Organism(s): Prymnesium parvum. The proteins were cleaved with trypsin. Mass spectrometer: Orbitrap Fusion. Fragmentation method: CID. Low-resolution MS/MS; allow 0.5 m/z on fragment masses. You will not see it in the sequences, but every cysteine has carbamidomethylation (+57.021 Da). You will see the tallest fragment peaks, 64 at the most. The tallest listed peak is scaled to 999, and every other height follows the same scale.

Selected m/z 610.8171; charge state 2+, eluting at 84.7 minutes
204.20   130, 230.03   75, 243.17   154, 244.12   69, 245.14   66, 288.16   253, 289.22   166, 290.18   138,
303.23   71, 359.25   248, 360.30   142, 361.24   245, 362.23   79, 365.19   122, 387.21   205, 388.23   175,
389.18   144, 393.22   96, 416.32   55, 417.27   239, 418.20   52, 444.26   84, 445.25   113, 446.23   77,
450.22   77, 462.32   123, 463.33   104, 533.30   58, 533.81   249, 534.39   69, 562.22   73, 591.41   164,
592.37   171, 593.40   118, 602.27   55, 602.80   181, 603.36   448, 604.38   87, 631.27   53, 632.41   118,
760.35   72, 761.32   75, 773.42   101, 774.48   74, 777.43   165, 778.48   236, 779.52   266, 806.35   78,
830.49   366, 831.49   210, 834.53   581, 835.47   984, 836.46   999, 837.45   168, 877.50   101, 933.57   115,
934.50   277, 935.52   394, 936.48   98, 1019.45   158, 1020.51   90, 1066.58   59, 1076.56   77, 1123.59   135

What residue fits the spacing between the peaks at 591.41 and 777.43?
The gap equals 186.02 and corresponds to tryptophan (W), which has a residue mass of 186.08.

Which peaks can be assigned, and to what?
834.53: y(7), 288.16: b(3), 359.25: a(4), 361.24: y(3), 387.21: b(4), 777.43: y(6), 591.41: y(5), 243.17: y(2)-NH3, 462.32: y(4), 933.57: y(8), 445.25: y(4)-NH3, 444.26: b(5), 362.23: y(3) M+1, 760.35: y(6)-NH3, 416.32: a(5)

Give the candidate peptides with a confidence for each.
VGMVGWETTLK, probability 0.99

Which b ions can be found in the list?
b3, b4 and b5.

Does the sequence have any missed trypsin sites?
None.

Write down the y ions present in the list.
y3, y4, y5, y6, y7 and y8.